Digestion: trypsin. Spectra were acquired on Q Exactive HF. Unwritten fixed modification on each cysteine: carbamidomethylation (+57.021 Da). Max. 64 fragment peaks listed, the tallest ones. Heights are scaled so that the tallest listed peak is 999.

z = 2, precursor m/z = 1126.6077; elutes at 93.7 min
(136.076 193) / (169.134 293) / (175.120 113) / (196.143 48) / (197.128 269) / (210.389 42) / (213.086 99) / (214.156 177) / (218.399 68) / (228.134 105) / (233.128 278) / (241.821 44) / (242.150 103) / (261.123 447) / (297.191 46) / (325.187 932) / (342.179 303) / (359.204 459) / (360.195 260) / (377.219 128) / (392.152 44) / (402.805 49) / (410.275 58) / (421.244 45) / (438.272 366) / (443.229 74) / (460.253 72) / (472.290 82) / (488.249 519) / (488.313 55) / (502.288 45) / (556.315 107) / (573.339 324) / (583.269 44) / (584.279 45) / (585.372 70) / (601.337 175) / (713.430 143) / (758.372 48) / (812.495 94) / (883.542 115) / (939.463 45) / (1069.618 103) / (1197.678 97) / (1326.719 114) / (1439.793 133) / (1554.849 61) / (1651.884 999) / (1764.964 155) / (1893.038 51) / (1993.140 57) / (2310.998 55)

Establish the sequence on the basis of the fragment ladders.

Precursor neutral mass is 2251.201 Da (m/z 1126.6077, charge state 2+).

y series, reading in from the C-terminus, initial value water plus a proton (19.018):
y1 175.120: +156.102 = R
y3 359.204: +184.084 = a gap that may be P + S (this step gives no order)
y4 472.290: +113.086 = L/I
y5 585.372: +113.082 = L/I
y6 713.430: +128.058 = Q
y7 812.495: +99.065 = V
y8 883.542: +71.047 = A
y9 1069.618: +186.076 = W
y10 1197.678: +128.060 = Q
y11 1326.719: +129.041 = E
y12 1439.793: +113.074 = L/I
y14 1651.884: +212.091 = a gap that may be D + P (this step gives no order)
y15 1764.964: +113.080 = L/I
y16 1893.038: +128.074 = Q
Last y ion to MH+: 359.17 = a gap that this step does not resolve

The b-ion series, read from the N-terminus, with a start of 1.007 (one proton):
b2 261.123: +260.116 = a gap that may be L/I + M(+15.99), or P + Y (this step gives no order)
b3 360.195: +99.072 = V
b4 488.249: +128.054 = Q
b5 601.337: +113.088 = L/I

That gives [gap 260.116]VQL[gap 212.091]LEQWAVQLL[gap 184.084]R; these steps do not settle the rest. Leu and Ile weigh the same, so both are written L.

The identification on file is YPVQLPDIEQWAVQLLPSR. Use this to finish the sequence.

260.116: YP, 260.116 by calculation
212.091: PD, 212.080 by calculation
184.084: PS, 184.085 by calculation
Total: 2251.200 Da calculated, 2251.201 Da from the precursor.

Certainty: 99%
Labelled peaks: imm(Y) 136.076, int PV-CO 169.134, y1 175.120, int PV 197.128, int PD 213.086, int QL-CO 214.156, int VQ 228.134, a2 233.128, int QL 242.150, b2 261.123, int PVQ 325.187, b3-H2O 342.179, y3 359.204, b3 360.195, int PVQL 438.272, y4 472.290, b4 488.249, a5 573.339, y5 585.372, b5 601.337, y6 713.430, y7 812.495, y8 883.542, y9 1069.618, y10 1197.678, y11 1326.719, y12 1439.793, y13 1554.849, y14 1651.884, y15 1764.964, y16 1893.038